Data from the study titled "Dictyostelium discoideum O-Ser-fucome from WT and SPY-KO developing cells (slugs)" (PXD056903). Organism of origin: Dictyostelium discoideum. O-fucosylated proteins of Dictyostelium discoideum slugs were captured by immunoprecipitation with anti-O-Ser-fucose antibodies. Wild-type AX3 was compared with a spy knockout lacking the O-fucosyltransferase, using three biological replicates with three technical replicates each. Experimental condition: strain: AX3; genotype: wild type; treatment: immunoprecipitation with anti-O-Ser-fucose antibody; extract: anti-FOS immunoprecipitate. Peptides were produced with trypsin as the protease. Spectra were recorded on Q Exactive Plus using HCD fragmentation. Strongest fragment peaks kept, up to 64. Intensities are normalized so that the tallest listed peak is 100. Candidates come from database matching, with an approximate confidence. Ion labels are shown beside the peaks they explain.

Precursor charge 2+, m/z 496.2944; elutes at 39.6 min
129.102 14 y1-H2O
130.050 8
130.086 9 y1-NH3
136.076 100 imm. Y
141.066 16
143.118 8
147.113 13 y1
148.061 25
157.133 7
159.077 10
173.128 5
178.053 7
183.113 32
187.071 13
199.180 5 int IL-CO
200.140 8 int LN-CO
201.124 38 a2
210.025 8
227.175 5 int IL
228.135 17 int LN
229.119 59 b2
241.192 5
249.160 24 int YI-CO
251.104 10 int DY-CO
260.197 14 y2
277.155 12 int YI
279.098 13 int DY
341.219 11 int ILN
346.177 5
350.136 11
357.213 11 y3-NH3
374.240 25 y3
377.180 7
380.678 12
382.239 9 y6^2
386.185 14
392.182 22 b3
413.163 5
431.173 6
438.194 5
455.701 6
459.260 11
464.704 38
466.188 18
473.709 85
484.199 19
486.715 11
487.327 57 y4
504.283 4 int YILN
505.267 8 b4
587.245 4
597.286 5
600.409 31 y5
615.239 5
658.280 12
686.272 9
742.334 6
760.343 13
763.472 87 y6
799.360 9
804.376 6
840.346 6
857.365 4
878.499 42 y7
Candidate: LDYILNLK
Posterior probability: 99%
Formula: C47H78N10O13
Error: -0.7 ppm
Cleavages seen: 7 of 7
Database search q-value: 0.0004
From protein: Small ribosomal subunit protein uS4 (rps9, P14132)
Taxon: Dictyostelium discoideum
Neutral mass: 990.574 Da
Stretches of unproven order: none